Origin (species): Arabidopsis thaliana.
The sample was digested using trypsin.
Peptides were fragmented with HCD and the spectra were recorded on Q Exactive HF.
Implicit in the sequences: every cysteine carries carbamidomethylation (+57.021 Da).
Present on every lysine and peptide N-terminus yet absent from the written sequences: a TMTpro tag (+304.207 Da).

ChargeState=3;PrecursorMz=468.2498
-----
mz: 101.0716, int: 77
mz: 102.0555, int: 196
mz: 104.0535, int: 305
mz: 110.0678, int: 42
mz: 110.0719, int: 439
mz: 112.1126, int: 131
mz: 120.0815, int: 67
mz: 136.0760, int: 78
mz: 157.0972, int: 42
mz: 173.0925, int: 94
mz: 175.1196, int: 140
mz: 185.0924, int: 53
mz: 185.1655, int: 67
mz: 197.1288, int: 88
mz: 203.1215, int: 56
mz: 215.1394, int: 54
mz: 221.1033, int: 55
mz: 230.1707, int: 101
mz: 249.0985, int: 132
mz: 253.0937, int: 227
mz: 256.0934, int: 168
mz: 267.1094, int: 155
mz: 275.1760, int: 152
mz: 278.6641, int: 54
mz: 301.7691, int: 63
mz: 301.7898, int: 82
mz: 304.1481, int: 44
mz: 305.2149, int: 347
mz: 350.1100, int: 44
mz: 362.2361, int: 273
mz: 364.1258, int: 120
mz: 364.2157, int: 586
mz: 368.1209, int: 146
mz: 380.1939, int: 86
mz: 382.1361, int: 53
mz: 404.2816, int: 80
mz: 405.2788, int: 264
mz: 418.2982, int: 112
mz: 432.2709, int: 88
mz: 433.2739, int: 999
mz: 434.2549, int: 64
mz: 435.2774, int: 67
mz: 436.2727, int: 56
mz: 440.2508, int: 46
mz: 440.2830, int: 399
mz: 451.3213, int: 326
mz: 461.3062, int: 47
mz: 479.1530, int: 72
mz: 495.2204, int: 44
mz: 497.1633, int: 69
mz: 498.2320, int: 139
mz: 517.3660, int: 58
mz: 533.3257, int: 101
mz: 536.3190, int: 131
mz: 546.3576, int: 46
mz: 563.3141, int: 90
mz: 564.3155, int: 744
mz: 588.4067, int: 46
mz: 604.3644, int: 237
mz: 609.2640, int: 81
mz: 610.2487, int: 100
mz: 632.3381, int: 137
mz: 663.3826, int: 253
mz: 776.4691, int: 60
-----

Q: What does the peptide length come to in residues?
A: The peptide is 10 residues long.

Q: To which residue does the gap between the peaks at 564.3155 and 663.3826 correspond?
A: A gap of 99.0671 fits valine (V), residue mass 99.0684.

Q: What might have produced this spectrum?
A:
- GAMVIEHDNL: almost certain

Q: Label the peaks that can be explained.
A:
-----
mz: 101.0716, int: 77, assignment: n/a
mz: 102.0555, int: 196, assignment: E immonium
mz: 104.0535, int: 305, assignment: M immonium
mz: 110.0678, int: 42, assignment: n/a
mz: 110.0719, int: 439, assignment: H immonium
mz: 112.1126, int: 131, assignment: n/a
mz: 120.0815, int: 67, assignment: n/a
mz: 136.0760, int: 78, assignment: n/a
mz: 157.0972, int: 42, assignment: n/a
mz: 173.0925, int: 94, assignment: n/a
mz: 175.1196, int: 140, assignment: n/a
mz: 185.0924, int: 53, assignment: n/a
mz: 185.1655, int: 67, assignment: n/a
mz: 197.1288, int: 88, assignment: n/a
mz: 203.1215, int: 56, assignment: n/a
mz: 215.1394, int: 54, assignment: n/a
mz: 221.1033, int: 55, assignment: n/a
mz: 230.1707, int: 101, assignment: n/a
mz: 249.0985, int: 132, assignment: n/a
mz: 253.0937, int: 227, assignment: n/a
mz: 256.0934, int: 168, assignment: n/a
mz: 267.1094, int: 155, assignment: n/a
mz: 275.1760, int: 152, assignment: n/a
mz: 278.6641, int: 54, assignment: n/a
mz: 301.7691, int: 63, assignment: n/a
mz: 301.7898, int: 82, assignment: n/a
mz: 304.1481, int: 44, assignment: n/a
mz: 305.2149, int: 347, assignment: tag ion
mz: 350.1100, int: 44, assignment: n/a
mz: 362.2361, int: 273, assignment: b1
mz: 364.1258, int: 120, assignment: int. EHD-H2O
mz: 364.2157, int: 586, assignment: n/a
mz: 368.1209, int: 146, assignment: n/a
mz: 380.1939, int: 86, assignment: int. IEH
mz: 382.1361, int: 53, assignment: int. EHD
mz: 404.2816, int: 80, assignment: n/a
mz: 405.2788, int: 264, assignment: a2
mz: 418.2982, int: 112, assignment: n/a
mz: 432.2709, int: 88, assignment: n/a
mz: 433.2739, int: 999, assignment: b2
mz: 434.2549, int: 64, assignment: n/a
mz: 435.2774, int: 67, assignment: n/a
mz: 436.2727, int: 56, assignment: n/a
mz: 440.2508, int: 46, assignment: n/a
mz: 440.2830, int: 399, assignment: n/a
mz: 451.3213, int: 326, assignment: n/a
mz: 461.3062, int: 47, assignment: n/a
mz: 479.1530, int: 72, assignment: n/a
mz: 495.2204, int: 44, assignment: int. IEHD
mz: 497.1633, int: 69, assignment: n/a
mz: 498.2320, int: 139, assignment: y4
mz: 517.3660, int: 58, assignment: n/a
mz: 533.3257, int: 101, assignment: n/a
mz: 536.3190, int: 131, assignment: a3
mz: 546.3576, int: 46, assignment: n/a
mz: 563.3141, int: 90, assignment: n/a
mz: 564.3155, int: 744, assignment: b3
mz: 588.4067, int: 46, assignment: n/a
mz: 604.3644, int: 237, assignment: n/a
mz: 609.2640, int: 81, assignment: y5-H2O
mz: 610.2487, int: 100, assignment: y5-NH3
mz: 632.3381, int: 137, assignment: n/a
mz: 663.3826, int: 253, assignment: b4
mz: 776.4691, int: 60, assignment: b5
-----

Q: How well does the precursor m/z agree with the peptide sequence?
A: The expected m/z is 468.2488, making the error +2.1 ppm.

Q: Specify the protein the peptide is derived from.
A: Photosynthetic NDH subunit of subcomplex B 2, chloroplastic (PNSB2, Q94AQ8), residues 339 to 348 (other genes whose proteins hold it: 2).

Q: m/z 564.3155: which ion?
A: At m/z 564.3155 the ion is b3, which denotes the first 3 residues (GAM), charge 1+.